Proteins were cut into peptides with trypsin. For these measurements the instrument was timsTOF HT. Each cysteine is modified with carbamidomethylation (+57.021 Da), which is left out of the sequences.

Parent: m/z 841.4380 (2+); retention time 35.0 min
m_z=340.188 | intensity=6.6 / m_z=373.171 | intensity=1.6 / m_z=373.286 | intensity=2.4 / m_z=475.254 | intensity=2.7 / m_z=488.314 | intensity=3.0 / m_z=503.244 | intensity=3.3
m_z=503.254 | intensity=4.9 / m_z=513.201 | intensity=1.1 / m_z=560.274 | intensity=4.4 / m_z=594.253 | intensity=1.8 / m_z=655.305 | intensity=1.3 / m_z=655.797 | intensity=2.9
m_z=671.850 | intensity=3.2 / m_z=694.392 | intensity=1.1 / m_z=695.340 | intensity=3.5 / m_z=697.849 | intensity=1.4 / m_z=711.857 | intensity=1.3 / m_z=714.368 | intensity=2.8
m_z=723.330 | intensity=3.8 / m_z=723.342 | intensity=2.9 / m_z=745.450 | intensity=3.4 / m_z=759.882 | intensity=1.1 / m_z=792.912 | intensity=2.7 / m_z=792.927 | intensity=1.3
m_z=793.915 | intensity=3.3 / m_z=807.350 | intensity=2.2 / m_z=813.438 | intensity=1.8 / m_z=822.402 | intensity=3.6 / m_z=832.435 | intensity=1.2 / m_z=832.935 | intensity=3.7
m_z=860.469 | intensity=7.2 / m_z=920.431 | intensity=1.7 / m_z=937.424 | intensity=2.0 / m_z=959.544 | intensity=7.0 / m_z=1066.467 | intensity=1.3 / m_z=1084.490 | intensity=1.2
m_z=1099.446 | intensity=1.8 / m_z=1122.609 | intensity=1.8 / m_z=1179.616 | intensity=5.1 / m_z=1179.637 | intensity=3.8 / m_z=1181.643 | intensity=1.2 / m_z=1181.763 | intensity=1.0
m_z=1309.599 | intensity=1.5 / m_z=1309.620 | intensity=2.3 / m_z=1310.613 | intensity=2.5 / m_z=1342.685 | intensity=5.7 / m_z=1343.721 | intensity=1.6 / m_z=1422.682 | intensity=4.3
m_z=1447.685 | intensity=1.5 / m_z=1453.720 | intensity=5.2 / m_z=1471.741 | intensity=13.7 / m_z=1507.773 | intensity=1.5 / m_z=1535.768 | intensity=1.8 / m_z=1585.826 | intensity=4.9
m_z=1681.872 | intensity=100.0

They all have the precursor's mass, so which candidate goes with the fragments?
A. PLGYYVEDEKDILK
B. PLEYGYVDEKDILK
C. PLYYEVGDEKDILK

B. Series b and y, matched ions: 14 for A, 23 for B and 14 for C.

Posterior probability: 0.99
Fragment annotation: b3 at 340.188 | DEK internal at 373.171 | y3 at 373.286 | a4 at 475.254 | y4 at 488.314 | b4 at 503.254 | EYGY internal at 513.201 | b5 at 560.274 | b11(2+) at 655.305 | y11(2+) at 671.850 | a6 at 695.340 | b12(2+) at 711.857 | b6 at 723.330 | y6 at 745.450 | b13-NH3(2+) at 759.882 | y13(2+) at 792.912 | b7 at 822.402 | prec-H2O(2+) at 832.435 | prec-NH3(2+) at 832.935 | y7 at 860.469 | b8 at 937.424 | y8 at 959.544 | b9 at 1066.467 | y9 at 1122.609 | y10 at 1179.616 | b11 at 1309.599 | y11 at 1342.685 | b12 at 1422.682 | y12-H2O at 1453.720 | y12 at 1471.741 | a13 at 1507.773 | b13 at 1535.768 | prec at 1681.872